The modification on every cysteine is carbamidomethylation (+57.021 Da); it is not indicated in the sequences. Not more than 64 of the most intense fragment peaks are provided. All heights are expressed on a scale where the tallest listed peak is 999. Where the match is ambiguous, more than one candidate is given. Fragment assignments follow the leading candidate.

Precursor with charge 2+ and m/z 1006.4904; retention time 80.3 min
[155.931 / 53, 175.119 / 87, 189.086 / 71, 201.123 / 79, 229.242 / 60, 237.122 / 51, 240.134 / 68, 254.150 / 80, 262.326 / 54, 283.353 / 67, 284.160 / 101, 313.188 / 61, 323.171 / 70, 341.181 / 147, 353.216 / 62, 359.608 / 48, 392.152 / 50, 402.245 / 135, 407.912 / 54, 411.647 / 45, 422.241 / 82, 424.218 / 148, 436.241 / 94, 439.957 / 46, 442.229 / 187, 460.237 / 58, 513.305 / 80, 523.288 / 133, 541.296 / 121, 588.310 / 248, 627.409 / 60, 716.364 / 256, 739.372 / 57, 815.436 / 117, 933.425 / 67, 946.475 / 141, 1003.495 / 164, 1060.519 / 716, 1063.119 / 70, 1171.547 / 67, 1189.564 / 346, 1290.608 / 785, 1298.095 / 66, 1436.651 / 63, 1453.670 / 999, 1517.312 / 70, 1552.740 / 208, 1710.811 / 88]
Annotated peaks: y1+ at 175.119, y3+ at 402.245, y5+ at 588.310, y6+ at 716.364, y7+ at 815.436, y8+ at 946.475, y9+ at 1003.495, y10+ at 1060.519, y11+ at 1189.564, y12+ at 1290.608, y13+ at 1453.670, y14+ at 1552.740, y16+ at 1710.811, b2+ at 189.086, b5+ at 460.237, y11-H2O+ at 1171.547, y13-NH3+ at 1436.651, b3-H2O+ at 284.160, b4-H2O+ at 341.181, b5-H2O+ at 442.229, b6-H2O+ at 541.296, internal SL at 201.123
Peptide: TSLGTVYTEGGMVQGENIR
Match probability: 0.99
Modified residues: none
Molecular formula: C84H138N24O31S
Monoisotopic mass: 2010.9681 Da
Matched intensity: 74%
Species: Dicentrarchus labrax
Neutral mass: 2010.966 Da
Residues whose order the peaks leave open: T1-S2, G4-T5, G15-E16, N17-I18

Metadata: The sample was prepared from Dicentrarchus labrax. The sample: material: liver; time: 85 days of feeding. enzyme=trypsin. Instrument: Q Exactive.